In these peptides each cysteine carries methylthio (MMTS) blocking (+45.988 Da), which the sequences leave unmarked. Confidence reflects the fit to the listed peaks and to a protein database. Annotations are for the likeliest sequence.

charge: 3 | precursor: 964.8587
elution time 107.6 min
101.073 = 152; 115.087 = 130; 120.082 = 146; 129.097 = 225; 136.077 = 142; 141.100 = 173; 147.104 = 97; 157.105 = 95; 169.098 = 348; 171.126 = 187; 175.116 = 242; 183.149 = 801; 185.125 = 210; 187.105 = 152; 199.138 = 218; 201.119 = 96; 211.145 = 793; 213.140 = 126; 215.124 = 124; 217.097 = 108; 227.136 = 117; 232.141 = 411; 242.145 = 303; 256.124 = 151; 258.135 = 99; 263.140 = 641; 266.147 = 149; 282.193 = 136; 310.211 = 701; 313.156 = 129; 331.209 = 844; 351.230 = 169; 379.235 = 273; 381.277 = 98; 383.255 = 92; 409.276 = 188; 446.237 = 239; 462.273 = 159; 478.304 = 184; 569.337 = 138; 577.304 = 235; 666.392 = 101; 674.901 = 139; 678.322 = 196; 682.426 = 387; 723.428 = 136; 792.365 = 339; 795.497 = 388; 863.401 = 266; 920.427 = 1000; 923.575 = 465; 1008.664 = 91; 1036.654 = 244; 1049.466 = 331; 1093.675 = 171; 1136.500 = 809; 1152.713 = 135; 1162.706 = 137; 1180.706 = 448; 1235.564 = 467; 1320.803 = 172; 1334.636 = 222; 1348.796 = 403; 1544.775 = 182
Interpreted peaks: 169.098 -> PA internal, 175.116 -> y1, 183.149 -> PI-CO internal, 211.145 -> PI internal, 232.141 -> y2, 310.211 -> PIV internal, 331.209 -> y3, 379.235 -> PAPI internal, 446.237 -> y4, 478.304 -> PAPIV internal, 569.337 -> b5, 666.392 -> b13-NH3(2+), 674.901 -> b13(2+), 678.322 -> y6, 682.426 -> b6, 723.428 -> b14(2+), 792.365 -> y7, 863.401 -> y8, 920.427 -> y9, 923.575 -> b8, 1008.664 -> a9, 1036.654 -> b9, 1049.466 -> y10, 1093.675 -> b10, 1136.500 -> y11, 1152.713 -> a11, 1162.706 -> b11-H2O, 1180.706 -> b11, 1235.564 -> y12, 1320.803 -> a13, 1334.636 -> y13, 1348.796 -> b13, 1544.775 -> y15
Rank 1: IIRDAILQLGSPAPIVVSEGANTMDVGR, near certain, 99%
Chemical formula: C125H214N36O40S; Precursor error: +0.1 ppm; Share of listed intensity explained: 68%; Backbone bonds with an ion: 20 of 27; Measured neutral mass: 2891.554 Da; Stretches of unproven order: I1-A5, L7-Q8, P12-A13, T23-M24

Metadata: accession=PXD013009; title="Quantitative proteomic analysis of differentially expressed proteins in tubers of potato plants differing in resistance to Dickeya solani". This sample is of Solanum tuberosum origin. Sample details: material: tuber tissue. The protease used was trypsin. The peptides were measured on Q Exactive.